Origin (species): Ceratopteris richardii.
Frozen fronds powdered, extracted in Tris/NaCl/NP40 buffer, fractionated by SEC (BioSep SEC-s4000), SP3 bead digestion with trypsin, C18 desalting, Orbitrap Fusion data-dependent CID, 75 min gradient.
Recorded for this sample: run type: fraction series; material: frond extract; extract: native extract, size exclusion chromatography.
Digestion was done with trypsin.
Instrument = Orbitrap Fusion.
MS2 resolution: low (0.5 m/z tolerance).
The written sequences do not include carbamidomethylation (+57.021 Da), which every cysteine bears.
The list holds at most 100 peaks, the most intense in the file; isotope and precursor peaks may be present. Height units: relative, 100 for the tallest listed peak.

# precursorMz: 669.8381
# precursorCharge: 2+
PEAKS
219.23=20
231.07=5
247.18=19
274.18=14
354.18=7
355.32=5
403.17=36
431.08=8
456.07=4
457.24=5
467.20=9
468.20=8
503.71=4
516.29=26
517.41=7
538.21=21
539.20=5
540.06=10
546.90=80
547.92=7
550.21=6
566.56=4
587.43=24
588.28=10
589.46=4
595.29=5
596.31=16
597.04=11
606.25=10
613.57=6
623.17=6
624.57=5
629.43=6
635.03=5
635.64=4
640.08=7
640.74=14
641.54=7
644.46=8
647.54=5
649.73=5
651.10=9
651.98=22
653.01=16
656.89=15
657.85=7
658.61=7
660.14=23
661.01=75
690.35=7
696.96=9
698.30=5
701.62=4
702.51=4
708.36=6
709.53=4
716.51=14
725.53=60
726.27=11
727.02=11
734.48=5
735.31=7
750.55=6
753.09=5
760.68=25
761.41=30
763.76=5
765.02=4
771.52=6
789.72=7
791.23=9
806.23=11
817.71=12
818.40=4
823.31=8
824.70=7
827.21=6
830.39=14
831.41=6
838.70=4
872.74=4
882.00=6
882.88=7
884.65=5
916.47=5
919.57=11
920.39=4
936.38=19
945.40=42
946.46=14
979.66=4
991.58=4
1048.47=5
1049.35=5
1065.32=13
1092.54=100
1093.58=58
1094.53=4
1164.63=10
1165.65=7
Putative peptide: FVFDNEALEVR (firm, 99%)
Modifications: none
Intensity explained: 52%
Protein's organism: Ceratopteris richardii
Order not shown by the fragments: none
Marked peaks:
274.18 y2
403.17 y3
516.29 y4
587.43 y5
716.51 y6
830.39 y7
945.40 y8
1092.54 y9
546.90 y9++
596.31 y10++
247.18 b2
623.17 b5
823.31 b7
936.38 b8
1164.63 b10
698.30 y6-H2O
606.25 b5-NH3
735.31 b6-NH3
806.23 b7-NH3
1048.47 b9-NH3
219.23 a2
595.29 a5
661.01 p-H2O++
517.41 y4 13C
588.28 y5 13C
831.41 y7 13C
946.46 y8 13C
1093.58 y9 13C
1165.65 b10 13C